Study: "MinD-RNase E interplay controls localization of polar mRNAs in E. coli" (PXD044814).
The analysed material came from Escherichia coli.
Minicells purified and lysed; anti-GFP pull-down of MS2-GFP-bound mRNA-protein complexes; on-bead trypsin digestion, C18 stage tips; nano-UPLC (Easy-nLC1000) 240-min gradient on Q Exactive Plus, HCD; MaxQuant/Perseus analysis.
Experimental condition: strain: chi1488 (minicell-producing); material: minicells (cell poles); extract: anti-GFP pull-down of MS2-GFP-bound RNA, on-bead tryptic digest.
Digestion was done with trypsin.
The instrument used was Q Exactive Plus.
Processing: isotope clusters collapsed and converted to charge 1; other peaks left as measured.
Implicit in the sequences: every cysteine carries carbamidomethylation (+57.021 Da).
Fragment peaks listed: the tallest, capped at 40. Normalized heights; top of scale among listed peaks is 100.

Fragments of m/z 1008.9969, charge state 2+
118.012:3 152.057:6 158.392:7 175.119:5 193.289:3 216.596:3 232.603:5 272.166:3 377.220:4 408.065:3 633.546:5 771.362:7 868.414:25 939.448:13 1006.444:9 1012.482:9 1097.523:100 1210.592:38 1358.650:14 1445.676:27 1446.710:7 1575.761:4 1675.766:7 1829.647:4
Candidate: ASLATESFISAASFQETTR
Match confidence: fairly high
Elemental formula: C87H137N23O32; Matched intensity: 59%; Protein: DNA-directed RNA polymerase subunit beta' (rpoC, P0A8T8); Taxon: Escherichia coli
Ion assignments: 1097.523 y10; 1210.592 y11; 868.414 y7; 939.448 y8; 175.119 y1; 377.220 y3